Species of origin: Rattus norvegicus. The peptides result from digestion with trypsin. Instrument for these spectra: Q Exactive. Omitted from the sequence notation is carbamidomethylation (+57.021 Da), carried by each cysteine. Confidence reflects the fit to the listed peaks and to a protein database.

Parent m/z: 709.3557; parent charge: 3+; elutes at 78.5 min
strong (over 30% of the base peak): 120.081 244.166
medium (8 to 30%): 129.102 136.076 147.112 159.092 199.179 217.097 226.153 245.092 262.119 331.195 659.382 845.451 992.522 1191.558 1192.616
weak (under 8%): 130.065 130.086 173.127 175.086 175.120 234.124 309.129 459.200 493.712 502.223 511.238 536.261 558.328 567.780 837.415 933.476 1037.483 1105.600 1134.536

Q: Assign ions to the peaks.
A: immonium F (120.08), y1-H2O (129.10), y1-NH3 (130.09), y1 (147.11), immonium W (159.09), a2 (234.12), y2 (244.17), b2-NH3 (245.09), b2 (262.12), int. GGGH (309.13), y3 (331.20), b9-NH3++ (459.20), b10-H2O++ (502.22), b10++ (511.24), y5 (558.33), b11++ (567.78), y6 (659.38), y7 (845.45), y8 (992.52), y9 (1105.60), b11 (1134.54), y10 (1192.62)

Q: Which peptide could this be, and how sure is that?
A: FNGGGHINHSIFWTNLSPK
P(correct): 0.99